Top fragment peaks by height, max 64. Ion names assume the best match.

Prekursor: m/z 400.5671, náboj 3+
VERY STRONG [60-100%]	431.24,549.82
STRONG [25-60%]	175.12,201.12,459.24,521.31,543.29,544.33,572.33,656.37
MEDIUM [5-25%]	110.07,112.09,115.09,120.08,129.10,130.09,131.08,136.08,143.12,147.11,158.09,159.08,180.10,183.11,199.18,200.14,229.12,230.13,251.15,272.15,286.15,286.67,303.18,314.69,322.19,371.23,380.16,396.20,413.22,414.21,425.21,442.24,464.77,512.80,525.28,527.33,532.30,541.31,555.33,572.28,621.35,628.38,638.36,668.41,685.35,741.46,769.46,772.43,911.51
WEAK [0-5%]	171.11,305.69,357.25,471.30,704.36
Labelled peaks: 175.12 y1+ +R | 303.18 y2+ +Q | 431.24 y3+ +Q | 772.43 y6+ +DIL | 464.77 y7++ +R | 521.31 y8++ +I | 549.82 y9++ +G | 159.08 b2+ +TG | 543.29 b5+ +IRD | 272.15 b5++ | 656.37 b6+ +I | 769.46 b7+ +L | 158.09 y1-NH3+ | 286.15 y2-NH3+ | 413.22 y3-H2O+ | 414.21 y3-NH3+ | 911.51 y7-NH3+ | 512.80 y8-NH3++ | 541.31 y9-NH3++ | 525.28 b5-H2O+ | 638.36 b6-H2O+ | 131.08 a2+ | 628.38 a6+ | 741.46 a7+ | 143.12 internal GI-CO | 171.11 internal GI | 201.12 internal DI-CO | 229.12 internal DI | 442.24 internal GIRD | 112.09 imm R-NH3
Peptide: TGIRDILQQR (0.99)
PTMs: none
Formula: C50H90N18O16
Mass error: +1.0 ppm
Explained intensity: 63%
Organism: Dehalobacter restrictus
Observed mass: 1198.679 Da
Residues whose order the peaks leave open: none

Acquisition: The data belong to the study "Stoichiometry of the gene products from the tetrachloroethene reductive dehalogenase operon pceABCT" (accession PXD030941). In terms of species, the sample is from Dehalobacter restrictus. The enzyme used for digestion was trypsin. Acquired on Orbitrap Exploris 480 with HCD.